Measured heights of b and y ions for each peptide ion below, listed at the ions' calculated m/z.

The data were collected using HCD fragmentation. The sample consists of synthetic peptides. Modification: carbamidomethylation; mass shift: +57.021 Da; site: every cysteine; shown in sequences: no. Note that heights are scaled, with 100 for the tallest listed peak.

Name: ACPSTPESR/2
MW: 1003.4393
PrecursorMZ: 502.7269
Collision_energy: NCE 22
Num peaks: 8
232.075 52 b2
262.151 1 y2
387.193 68 y7++
467.208 3 y8++
488.246 5 y4
589.294 2 y5
676.326 2 y6
773.379 100 y7

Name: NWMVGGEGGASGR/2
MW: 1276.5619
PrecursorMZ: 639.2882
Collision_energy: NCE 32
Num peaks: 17
175.119 5 y1
232.140 1 y2
301.130 61 b2
319.172 2 y3
390.210 2 y4
423.707 1 y10++
432.170 45 b3
447.231 2 y5
504.252 19 y6
531.238 2 b4
588.260 1 b5
633.295 8 y7
690.317 17 y8
747.338 100 y9
774.324 1 b7
846.406 75 y10
977.447 66 y11

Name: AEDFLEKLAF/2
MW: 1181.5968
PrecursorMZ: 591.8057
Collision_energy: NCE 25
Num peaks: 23
166.086 99 y1
201.087 78 b2
237.123 43 y2
316.114 66 b3
350.207 4 y3
417.206 2 b7++
434.252 2 y7++
463.182 23 b4
473.748 11 b8++
478.302 27 y4
491.766 3 y8++
509.266 11 b9++
556.287 3 y9++
576.266 23 b5
607.345 64 y5
705.309 20 b6
720.429 70 y6
833.404 19 b7
867.497 36 y7
946.488 66 b8
982.524 100 y8
1017.525 91 b9
1111.567 2 y9

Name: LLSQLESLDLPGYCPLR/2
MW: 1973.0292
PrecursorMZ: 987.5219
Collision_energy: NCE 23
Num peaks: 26
175.119 4 y1
227.175 6 b2
288.203 1 y2
314.207 2 b3
385.256 14 y3
442.266 9 b4
545.286 19 y4
555.350 11 b5
684.393 13 b6
708.350 2 y5
765.371 4 y6
771.425 7 b7
830.922 2 y14++
862.424 100 y7
874.438 7 y15++
884.509 8 b8
975.508 18 y8
999.536 21 b9
1090.535 30 y9
1112.620 23 b10
1203.619 9 y10
1290.651 17 y11
1419.694 14 y12
1429.757 2 b13
1532.778 5 y13
1589.788 1 b14